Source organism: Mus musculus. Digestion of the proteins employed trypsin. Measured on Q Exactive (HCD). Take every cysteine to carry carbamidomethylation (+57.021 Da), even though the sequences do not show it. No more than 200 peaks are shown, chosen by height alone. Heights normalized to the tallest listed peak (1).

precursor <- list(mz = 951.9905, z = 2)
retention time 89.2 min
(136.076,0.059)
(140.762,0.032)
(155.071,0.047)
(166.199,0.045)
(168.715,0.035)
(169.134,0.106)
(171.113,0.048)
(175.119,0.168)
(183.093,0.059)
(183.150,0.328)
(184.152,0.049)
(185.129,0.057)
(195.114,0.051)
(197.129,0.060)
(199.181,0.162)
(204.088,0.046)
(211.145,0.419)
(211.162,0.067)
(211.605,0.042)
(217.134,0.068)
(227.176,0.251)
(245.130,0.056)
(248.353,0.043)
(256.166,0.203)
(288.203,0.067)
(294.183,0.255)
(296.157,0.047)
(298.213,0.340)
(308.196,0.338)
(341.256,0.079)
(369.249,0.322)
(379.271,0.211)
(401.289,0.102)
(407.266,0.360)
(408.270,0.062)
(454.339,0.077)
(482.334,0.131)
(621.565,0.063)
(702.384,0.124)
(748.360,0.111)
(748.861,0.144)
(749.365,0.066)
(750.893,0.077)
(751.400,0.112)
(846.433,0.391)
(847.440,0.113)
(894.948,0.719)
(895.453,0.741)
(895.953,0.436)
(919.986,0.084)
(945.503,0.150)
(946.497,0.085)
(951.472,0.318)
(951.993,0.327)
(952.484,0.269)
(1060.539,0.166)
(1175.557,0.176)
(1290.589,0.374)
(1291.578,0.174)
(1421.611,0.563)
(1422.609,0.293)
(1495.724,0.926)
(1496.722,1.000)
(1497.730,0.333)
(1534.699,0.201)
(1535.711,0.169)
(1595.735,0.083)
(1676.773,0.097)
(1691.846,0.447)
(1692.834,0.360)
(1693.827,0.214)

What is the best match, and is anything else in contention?
- LLAALMDDDVGSGEDLLR (prob. 99%)

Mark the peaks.
175.12 y1, 288.20 y2, 401.29 y3, 702.38 y6, 846.43 y8, 945.50 y9, 1060.54 y10, 1175.56 y11, 1290.59 y12, 1421.61 y13, 1534.70 y14, 1676.77 y16, 227.18 b2, 298.21 b3, 369.25 b4, 482.33 b5, 199.18 a2, 341.26 a4, 454.34 a5, 256.17 LAA internal, 847.44 y8 13C, 1422.61 y13 13C, 1535.71 y14 13C

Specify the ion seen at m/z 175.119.
Peak at m/z 175.119, assigned y1: the last residue (R), charge 1+.

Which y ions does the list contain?
y1, y2, y3, y6, y8, y9, y10, y11, y12, y13, y14 and y16.

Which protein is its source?
Talin-2 (Tln2, Q71LX4), residues 597 to 614.